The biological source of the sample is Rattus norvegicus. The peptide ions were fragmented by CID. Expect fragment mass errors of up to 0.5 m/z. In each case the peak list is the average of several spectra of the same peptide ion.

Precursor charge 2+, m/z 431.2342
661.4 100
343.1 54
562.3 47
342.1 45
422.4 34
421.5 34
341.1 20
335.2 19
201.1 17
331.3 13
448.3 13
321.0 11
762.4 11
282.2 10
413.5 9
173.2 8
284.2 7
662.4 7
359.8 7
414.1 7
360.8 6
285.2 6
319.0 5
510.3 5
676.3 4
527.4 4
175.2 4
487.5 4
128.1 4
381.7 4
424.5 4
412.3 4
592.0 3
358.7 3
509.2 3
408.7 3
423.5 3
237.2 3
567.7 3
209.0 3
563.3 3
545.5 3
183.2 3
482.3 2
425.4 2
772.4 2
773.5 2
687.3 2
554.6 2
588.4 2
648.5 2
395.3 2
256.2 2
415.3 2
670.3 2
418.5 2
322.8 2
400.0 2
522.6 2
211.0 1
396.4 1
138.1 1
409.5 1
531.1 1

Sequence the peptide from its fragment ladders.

Precursor neutral mass is 860.454 Da (m/z 431.2342, charge state 2+).

The y-ion series, read from the C-terminus, with a start of 19.018 (water plus a proton):
y1 175.2: +156.2 = R
y? 335.2: +160.0 = a gap consistent with C + G
y? 448.3: +113.1 = L/I
y? 562.3: +114.0 = N
y? 661.4: +99.1 = V
y? 762.4: +101.0 = T
From the final y ion to the whole peptide (MH+): 99.1 = V

The b-ion series, read from the N-terminus, with a start of 1.007 (one proton):
b2 201.1: +200.1 = a gap consistent with A + E, or C + P, or L/I + S, or T + V
b? 527.4: +326.3 = maybe Y + Y
b? 687.3: +159.9 = a gap consistent with C + G
What remains between the final b ion and the whole peptide (MH+, less water)? 156.2 = R

Partial sequence: VTVNL[159.9 Da]R. L = Leu or Ile.

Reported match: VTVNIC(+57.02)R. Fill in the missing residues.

C(+57.02) weighs 160.031, for the gap of 159.9.
Calculated mass 860.454 Da; observed 860.454 Da.

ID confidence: 99%
Explained peaks: 173.2 is a2, 175.2 is y1, 183.2 is b2-H2O, 201.1 is b2, 282.2 is b3-H2O, 331.3 is y5++, 335.2 is y2, 381.7 is y6++, 422.4 is precursor-H2O++, 448.3 is y3, 510.3 is b5-NH3, 527.4 is b5, 562.3 is y4, 563.3 is y4 isotope, 661.4 is y5, 662.4 is y5 isotope, 687.3 is b6, 762.4 is y6